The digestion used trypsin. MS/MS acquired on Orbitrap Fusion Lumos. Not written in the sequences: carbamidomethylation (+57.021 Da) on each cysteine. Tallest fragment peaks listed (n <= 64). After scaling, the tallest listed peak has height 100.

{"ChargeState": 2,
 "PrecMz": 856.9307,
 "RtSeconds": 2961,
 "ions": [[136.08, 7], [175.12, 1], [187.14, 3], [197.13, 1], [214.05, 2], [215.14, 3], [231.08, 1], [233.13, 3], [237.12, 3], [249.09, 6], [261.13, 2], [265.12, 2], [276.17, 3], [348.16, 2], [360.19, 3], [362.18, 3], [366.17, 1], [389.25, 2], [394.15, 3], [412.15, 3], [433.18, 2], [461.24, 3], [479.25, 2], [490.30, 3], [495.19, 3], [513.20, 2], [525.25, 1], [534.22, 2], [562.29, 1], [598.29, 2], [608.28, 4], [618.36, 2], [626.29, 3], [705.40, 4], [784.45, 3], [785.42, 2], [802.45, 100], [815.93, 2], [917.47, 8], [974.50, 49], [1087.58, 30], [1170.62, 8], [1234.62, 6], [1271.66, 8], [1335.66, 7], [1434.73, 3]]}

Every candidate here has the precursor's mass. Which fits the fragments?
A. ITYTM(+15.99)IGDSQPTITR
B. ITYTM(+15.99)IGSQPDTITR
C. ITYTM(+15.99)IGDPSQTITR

Choose C, ITYTM(+15.99)IGDPSQTITR. Matched b and y ion counts: 13 for A, 12 for B and 15 for C.

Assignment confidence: very strong, 99%
Fragment ions: y1 at 175.12 | y2 at 276.17 | y3 at 389.25 | y4 at 490.30 | y5 at 618.36 | y6 at 705.40 | y7 at 802.45 | y8 at 917.47 | y9 at 974.50 | y10 at 1087.58 | y11 at 1234.62 | y12 at 1335.66 | b2 at 215.14 | b4 at 479.25 | b5 at 626.29 | y7-NH3 at 785.42 | y11-CH4SO at 1170.62 | y12-CH4SO at 1271.66 | y13-CH4SO at 1434.73 | b2-H2O at 197.13 | b3-H2O at 360.19 | b4-H2O at 461.24 | b5-CH4SO at 562.29 | b5-H2O at 608.28 | a2 at 187.14 | a5 at 598.29 | internal TM(+15.99)-H2O at 231.08 | internal M(+15.99)I-CO at 233.13 | internal TY-CO at 237.12 | internal TM(+15.99) at 249.09 | internal M(+15.99)I at 261.13 | internal TY at 265.12 | internal TYT-H2O at 348.16 | internal TM(+15.99)I at 362.18 | internal TYT at 366.17 | internal YTM(+15.99)-H2O at 394.15 | internal YTM(+15.99) at 412.15 | internal M(+15.99)IGD at 433.18 | internal TYTM(+15.99) at 513.20 | Y immonium at 136.08